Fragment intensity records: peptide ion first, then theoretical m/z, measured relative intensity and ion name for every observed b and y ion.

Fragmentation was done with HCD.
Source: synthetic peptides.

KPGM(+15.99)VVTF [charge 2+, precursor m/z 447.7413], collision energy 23
{166.086, 85} [y1]
{226.155, 4} [b2]
{265.144, 1} [b5++]
{267.134, 94} [y2]
{314.678, 10} [b6++]
{365.202, 31} [b7++]
{366.202, 3} [y3]
{430.212, 6} [b4]
{465.271, 2} [y4]
{529.280, 15} [b5]
{628.349, 100} [b6]
{729.396, 88} [b7]

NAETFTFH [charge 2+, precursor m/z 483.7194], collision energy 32
{156.077, 100} [y1]
{186.087, 43} [b2]
{276.134, 2} [y4++]
{303.145, 46} [y2]
{315.130, 16} [b3]
{404.193, 36} [y3]
{416.178, 1} [b4]
{551.261, 26} [y4]
{563.246, 2} [b5]
{652.309, 36} [y5]
{781.352, 27} [y6]
{852.389, 8} [y7]

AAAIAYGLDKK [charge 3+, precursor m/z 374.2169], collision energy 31
{143.081, 53} [b2]
{147.113, 51} [y1]
{214.119, 16} [b3]
{252.163, 2} [y4++]
{275.208, 45} [y2]
{327.203, 10} [b4]
{362.205, 8} [y6++]
{390.235, 20} [y3]
{397.724, 11} [y7++]
{489.785, 5} [y9++]
{503.319, 6} [y4]
{525.303, 3} [y10++]
{560.340, 65} [y5]
{723.404, 55} [y6]
{794.441, 100} [y7]
{907.525, 14} [y8]

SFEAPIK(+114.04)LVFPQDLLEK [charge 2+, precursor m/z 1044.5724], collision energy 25
{235.108, 7} [b2]
{276.155, 5} [y2]
{364.150, 11} [b3]
{389.239, 3} [y3]
{435.187, 14} [b4]
{502.324, 5} [y4]
{532.240, 4} [b5]
{617.350, 2} [y5]
{645.324, 6} [b6]
{722.414, 4} [y11++]
{827.482, 100} [y13++]
{842.462, 48} [y7]
{863.001, 37} [y14++]
{887.462, 12} [b7]
{927.522, 7} [y15++]
{989.530, 48} [y8]
{1000.546, 13} [b8]
{1088.599, 25} [y9]
{1099.615, 24} [b9]
{1201.683, 27} [y10]
{1246.683, 23} [b10]
{1443.821, 12} [y11]
{1586.821, 3} [b13]
{1653.957, 15} [y13]

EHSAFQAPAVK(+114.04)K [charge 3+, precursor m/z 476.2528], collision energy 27
{147.113, 1} [y1]
{267.109, 5} [b2]
{286.627, 3} [b5++]
{328.708, 79} [y5++]
{350.656, 15} [b6++]
{354.141, 2} [b3]
{364.227, 4} [y6++]
{386.175, 5} [b7++]
{389.251, 12} [y2]
{425.178, 10} [b4]
{488.319, 15} [y3]
{559.356, 18} [y4]
{572.246, 27} [b5]
{656.409, 100} [y5]
{700.305, 30} [b6]
{727.446, 12} [y6]
{771.342, 20} [b7]